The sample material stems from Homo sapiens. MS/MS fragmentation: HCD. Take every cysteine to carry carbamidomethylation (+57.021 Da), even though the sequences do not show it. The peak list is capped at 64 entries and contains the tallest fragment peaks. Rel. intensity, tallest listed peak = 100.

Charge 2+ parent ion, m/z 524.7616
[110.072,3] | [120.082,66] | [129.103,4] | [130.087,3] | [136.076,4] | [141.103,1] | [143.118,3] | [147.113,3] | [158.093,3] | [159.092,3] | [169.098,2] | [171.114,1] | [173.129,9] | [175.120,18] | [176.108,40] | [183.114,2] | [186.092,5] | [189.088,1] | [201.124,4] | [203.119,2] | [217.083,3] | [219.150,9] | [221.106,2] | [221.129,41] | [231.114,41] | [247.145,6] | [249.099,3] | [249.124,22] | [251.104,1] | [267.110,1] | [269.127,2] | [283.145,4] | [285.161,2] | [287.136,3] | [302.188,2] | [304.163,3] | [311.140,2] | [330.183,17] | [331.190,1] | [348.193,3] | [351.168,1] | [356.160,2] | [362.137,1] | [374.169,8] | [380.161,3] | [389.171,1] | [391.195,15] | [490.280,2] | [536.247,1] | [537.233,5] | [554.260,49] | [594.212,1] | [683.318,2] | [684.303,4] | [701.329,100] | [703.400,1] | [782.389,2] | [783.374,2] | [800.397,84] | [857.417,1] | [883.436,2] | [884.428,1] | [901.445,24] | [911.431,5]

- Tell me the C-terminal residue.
  Arginine [R].

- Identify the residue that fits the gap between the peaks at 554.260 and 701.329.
  The residue matching the gap of 147.069 is phenylalanine (F), residue mass 147.068.

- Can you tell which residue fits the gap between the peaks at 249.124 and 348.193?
  The match is valine (V): gap 99.069, residue mass 99.068.

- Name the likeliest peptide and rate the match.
  1. FTVFYSER | almost certain, 99%

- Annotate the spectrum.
  701.329 = y(5)+, 800.397 = y(6)+, 120.082 = Imm-F, 554.260 = y(4)+, 231.114 = b(2)-H2O+, 221.129 = a(2)+, 901.445 = y(7)+, 249.124 = b(2)+, 175.120 = y(1)+, 330.183 = b(3)-H2O+, 391.195 = y(3)+, 219.150 = internal-VF-CO, 173.129 = internal-TV-CO, 374.169 = y(3)-NH3+, 247.145 = internal-VF, 537.233 = y(4)-NH3+, 283.145 = internal-FY-CO, 684.303 = y(5)-NH3+, 201.124 = internal-TV, 136.076 = Imm-Y, 217.083 = internal-SE, 158.093 = y(1)-NH3+, 348.193 = b(3)+, 304.163 = y(2)+, 287.136 = y(2)-NH3+, 311.140 = internal-FY, 883.436 = y(7)-H2O+, 783.374 = y(6)-NH3+, 782.389 = y(6)-H2O+, 683.318 = y(5)-H2O+, 183.114 = internal-TV-H2O, 351.168 = y(5)++, 536.247 = y(4)-H2O+, 189.088 = internal-SE-CO, 251.104 = internal-YS

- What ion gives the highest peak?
  The peak at m/z 701.329 comes from y(5)+, that is, the last 5 residues (FYSER), charge 1+.

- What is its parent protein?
  Aminoacylase-1 (ACY1, Q03154), residues 184 to 191.